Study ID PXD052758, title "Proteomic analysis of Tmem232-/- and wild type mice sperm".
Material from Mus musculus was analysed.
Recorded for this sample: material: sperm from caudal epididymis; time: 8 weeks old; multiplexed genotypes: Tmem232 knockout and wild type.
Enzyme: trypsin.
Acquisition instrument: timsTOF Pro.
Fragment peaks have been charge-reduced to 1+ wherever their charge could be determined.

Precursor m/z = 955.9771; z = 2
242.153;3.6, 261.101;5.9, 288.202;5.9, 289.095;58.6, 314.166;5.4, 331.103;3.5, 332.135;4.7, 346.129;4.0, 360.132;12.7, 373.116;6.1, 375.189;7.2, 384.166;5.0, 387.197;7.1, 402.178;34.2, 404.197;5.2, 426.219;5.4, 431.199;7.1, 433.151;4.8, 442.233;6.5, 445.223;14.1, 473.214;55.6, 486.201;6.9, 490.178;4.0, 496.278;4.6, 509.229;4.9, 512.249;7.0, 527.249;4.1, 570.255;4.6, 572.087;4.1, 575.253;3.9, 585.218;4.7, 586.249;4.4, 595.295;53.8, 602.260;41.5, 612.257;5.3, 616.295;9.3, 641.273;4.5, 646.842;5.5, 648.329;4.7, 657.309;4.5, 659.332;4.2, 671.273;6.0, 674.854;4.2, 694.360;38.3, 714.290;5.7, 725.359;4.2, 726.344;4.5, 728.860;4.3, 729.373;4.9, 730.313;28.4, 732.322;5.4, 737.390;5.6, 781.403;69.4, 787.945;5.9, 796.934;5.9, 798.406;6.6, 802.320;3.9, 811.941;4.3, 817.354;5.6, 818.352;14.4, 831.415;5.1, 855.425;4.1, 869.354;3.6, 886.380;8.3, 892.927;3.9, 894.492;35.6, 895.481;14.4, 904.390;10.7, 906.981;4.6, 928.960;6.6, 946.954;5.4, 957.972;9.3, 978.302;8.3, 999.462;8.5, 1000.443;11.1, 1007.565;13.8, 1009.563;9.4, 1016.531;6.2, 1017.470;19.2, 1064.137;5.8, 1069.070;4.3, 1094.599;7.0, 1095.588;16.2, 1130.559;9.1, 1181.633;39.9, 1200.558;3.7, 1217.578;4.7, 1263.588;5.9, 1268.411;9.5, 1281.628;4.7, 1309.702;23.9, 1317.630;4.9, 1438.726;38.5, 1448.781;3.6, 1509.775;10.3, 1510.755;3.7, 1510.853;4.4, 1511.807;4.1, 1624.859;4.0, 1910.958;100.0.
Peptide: C(+57.02)GAIAEQSSLLSVFC(+57.02)LR
How sure: very high
Formula: C81H135N23O26S2 | Calculated mass: 1909.9390 Da | Bonds covered: 12 of 16 | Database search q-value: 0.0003
Peak identities: 261.101: a3; 288.202: y2; 289.095: b3; 384.166: b4-H2O; 402.178: b4; 431.199: y3-NH3; 445.223: a5; 473.214: b5; 595.295: y4; 602.260: b6; 646.842: y11-NH3 2+; 694.360: y5; 730.313: b7; 781.403: y6; 811.941: y14 2+; 817.354: b8; 886.380: b9-H2O; 894.492: y7; 904.390: b9; 946.954: parent-H2O 2+; 999.462: b10-H2O; 1000.443: b10-NH3; 1007.565: y8; 1017.470: b10; 1094.599: y9; 1130.559: b11; 1181.633: y10; 1200.558: b12-NH3; 1217.578: b12; 1309.702: y11; 1438.726: y12; 1509.775: y13